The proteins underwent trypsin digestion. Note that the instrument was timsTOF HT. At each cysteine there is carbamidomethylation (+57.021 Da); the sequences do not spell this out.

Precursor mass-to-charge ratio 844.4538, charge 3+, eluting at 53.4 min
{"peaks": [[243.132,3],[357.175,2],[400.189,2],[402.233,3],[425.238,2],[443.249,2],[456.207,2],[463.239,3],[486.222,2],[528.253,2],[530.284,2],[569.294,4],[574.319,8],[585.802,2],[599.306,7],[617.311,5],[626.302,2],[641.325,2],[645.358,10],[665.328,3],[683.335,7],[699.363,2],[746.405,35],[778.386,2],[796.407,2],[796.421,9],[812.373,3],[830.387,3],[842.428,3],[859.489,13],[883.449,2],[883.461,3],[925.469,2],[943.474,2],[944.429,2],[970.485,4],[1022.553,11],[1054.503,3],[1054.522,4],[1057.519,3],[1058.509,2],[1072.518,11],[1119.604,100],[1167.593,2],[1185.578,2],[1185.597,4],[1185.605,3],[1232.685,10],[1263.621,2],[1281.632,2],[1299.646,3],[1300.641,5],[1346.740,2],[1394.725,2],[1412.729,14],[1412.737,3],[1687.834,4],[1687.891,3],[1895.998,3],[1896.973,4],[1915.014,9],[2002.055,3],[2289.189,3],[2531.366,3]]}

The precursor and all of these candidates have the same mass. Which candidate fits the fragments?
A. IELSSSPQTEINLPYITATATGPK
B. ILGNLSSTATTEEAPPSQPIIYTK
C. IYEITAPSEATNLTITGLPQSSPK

Candidate A.

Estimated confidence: 0.99
Labelled peaks: {"243.132": "b2", "357.175": "internal EIN", "402.233": "y4", "425.238": "b4-18", "443.249": "b4", "456.207": "internal PQTE", "530.284": "b5", "569.294": "internal PQTEI", "574.319": "y6", "599.306": "b6-18", "617.311": "b6", "645.358": "y7", "683.335": "internal PQTEIN", "746.405": "y8", "842.428": "b8", "859.489": "y9", "925.469": "b9-18", "943.474": "b9", "1022.553": "y10", "1054.503": "b10-18", "1072.518": "b10", "1119.604": "y11", "1167.593": "b11-18", "1185.597": "b11", "1232.685": "y12", "1281.632": "b12-18", "1299.646": "b12", "1300.641": "b12 isotope", "1346.740": "y13", "1394.725": "b13-18", "1412.729": "b13", "1915.014": "y18", "2002.055": "y19", "2289.189": "y22"}